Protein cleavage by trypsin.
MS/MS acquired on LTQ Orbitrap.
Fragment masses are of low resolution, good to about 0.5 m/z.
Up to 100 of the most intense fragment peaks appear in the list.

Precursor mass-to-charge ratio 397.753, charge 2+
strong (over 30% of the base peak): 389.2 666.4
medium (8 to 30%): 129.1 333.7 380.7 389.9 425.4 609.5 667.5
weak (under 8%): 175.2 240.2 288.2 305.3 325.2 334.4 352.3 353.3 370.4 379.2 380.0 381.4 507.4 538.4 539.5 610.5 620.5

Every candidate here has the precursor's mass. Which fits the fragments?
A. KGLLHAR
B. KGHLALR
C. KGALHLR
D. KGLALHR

C fits best.

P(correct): 99%
Assignments: [(389.2, "parent-18^2"), (666.4, "y6"), (333.7, "y6^2"), (425.4, "y3"), (667.5, "y6+i"), (609.5, "y5"), (538.4, "y4"), (175.2, "y1"), (620.5, "b6"), (288.2, "y2"), (370.4, "b4"), (305.3, "y5^2"), (507.4, "b5"), (610.5, "y5+i"), (240.2, "b3-17"), (539.5, "y4+i"), (352.3, "b4-18")]